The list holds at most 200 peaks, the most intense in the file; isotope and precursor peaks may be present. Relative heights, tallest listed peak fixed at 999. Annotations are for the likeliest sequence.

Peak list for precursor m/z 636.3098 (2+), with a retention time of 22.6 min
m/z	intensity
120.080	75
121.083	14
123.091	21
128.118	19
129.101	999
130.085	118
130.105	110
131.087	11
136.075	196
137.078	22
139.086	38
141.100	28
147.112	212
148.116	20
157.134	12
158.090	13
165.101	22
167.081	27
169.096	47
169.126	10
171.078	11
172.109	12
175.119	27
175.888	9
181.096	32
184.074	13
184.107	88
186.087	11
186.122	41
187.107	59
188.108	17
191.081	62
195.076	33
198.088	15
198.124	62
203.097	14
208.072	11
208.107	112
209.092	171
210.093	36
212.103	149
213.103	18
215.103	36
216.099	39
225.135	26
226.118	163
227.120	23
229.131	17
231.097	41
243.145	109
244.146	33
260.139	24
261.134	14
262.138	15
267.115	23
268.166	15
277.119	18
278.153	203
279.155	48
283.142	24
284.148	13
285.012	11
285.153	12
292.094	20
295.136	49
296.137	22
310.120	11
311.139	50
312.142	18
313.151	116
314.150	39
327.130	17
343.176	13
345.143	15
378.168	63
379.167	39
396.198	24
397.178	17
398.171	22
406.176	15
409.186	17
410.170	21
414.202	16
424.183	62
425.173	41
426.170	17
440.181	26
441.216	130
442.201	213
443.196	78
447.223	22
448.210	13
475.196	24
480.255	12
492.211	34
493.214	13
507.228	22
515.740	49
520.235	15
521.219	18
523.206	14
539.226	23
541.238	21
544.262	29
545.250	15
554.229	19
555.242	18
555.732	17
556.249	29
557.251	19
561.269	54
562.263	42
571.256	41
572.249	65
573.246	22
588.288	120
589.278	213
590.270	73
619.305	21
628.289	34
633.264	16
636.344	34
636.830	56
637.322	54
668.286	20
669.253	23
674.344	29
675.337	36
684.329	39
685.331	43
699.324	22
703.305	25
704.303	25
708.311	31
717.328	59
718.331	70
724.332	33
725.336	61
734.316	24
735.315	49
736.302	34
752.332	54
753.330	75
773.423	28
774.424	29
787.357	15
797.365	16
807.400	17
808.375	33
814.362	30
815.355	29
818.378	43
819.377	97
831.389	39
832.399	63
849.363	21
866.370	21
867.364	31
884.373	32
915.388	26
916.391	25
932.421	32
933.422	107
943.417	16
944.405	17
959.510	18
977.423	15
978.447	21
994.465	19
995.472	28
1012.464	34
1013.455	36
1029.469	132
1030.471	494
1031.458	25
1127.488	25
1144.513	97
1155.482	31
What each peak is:
ion	m/z
y1	147.112
y2	278.153
y3	441.216
y4	588.288
y5	717.328
y6	818.378
y7	932.421
y8	1029.469
y9++	572.249
b2	243.145
b6	684.329
b7	831.389
b8	994.465
y1-H2O	129.101
y1-NH3	130.085
y3-NH3	424.183
y4-NH3	571.256
y5-H2O	699.324
y7-NH3	915.388
y8-NH3	1012.464
b2-H2O	225.135
b2-NH3	226.118
b7-NH3	814.362
b8-NH3	977.423
internal PNT	313.151
internal TEF	378.168
internal EFY	440.181
internal NTEF	492.211
Imm-F	120.080
Imm-Y	136.075
Imm-F 13C	121.083
y1-H2O 13C	130.105
y1-NH3 13C	131.087
Imm-Y 13C	137.078
y1 13C	148.116
b2-NH3 13C	227.120
b2 13C	244.146
y2 13C	279.155
internal NTEF 13C	493.214
y7-NH3 13C	916.391
Candidate: KNPNTEFYMK [99%]
Chemical formula: C57H86N14O17S | Precursor mass error: +2.7 ppm | Intensity explained: 40% | Cleavages seen: 9 of 9 | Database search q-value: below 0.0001 | Neutral mass: 1270.605 Da | Order not shown by the fragments: none

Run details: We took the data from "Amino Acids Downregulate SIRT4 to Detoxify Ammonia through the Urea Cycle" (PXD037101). Sample organism: Mus musculus. Sample conditions: material: liver; extract: carbamyl-lysine peptide immunoenrichment. Protein digestion was performed with trypsin. Spectra from Orbitrap Fusion Lumos, fragmentation method HCD.